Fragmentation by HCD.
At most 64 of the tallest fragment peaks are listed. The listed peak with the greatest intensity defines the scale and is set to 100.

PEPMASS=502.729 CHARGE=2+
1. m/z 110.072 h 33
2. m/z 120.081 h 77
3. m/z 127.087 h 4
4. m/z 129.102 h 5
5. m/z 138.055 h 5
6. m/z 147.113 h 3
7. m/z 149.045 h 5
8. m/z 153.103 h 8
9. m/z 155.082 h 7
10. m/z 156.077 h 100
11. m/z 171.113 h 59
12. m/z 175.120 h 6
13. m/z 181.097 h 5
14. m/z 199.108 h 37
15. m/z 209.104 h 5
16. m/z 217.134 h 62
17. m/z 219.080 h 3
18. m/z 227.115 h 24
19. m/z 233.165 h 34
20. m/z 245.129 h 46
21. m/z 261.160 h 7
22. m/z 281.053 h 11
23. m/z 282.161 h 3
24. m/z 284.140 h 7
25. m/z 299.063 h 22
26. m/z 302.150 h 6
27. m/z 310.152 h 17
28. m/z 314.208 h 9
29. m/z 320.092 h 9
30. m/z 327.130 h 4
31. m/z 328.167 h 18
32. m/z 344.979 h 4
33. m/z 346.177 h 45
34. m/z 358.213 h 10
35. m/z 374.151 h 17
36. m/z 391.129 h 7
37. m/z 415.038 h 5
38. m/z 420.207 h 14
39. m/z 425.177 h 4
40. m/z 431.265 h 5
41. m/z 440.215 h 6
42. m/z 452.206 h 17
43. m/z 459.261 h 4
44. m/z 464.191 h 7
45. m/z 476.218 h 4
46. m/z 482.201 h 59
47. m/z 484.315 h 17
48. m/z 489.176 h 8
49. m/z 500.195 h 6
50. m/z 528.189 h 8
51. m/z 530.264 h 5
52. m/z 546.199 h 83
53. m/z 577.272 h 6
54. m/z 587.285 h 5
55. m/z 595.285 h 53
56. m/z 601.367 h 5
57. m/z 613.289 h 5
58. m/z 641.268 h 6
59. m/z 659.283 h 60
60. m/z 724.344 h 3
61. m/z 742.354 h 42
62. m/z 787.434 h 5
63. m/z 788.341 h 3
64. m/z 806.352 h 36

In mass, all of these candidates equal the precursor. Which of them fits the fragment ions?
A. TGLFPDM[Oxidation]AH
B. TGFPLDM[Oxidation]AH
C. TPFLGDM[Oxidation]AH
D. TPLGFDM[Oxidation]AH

C, i.e. TPFLGDM[Oxidation]AH.

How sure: 99%
Fragment ions: 156.077 y1, 227.115 y2, 374.151 y3, 489.176 y4, 546.199 y5, 659.283 y6, 806.352 y7, 452.206 y8(2+), 199.108 b2, 346.177 b3, 459.261 b4, 209.104 y2-H2O, 310.152 y3-CH4SO, 425.177 y4-CH4SO, 482.201 y5-CH4SO, 528.189 y5-H2O, 595.285 y6-CH4SO, 641.268 y6-H2O, 742.354 y7-CH4SO, 788.341 y7-H2O, 420.207 y8-CH4SO(2+), 181.097 b2-H2O, 328.167 b3-H2O, 171.113 a2, 431.265 a4, 217.134 internal PF-CO, 219.080 internal M[Oxidation]A, 233.165 internal FL-CO, 245.129 internal PF, 261.160 internal FL, 320.092 internal GDM[Oxidation], 358.213 internal PFL, 391.129 internal GDM[Oxidation]A, 530.264 internal PFLGD, 110.072 immonium H, 120.081 immonium F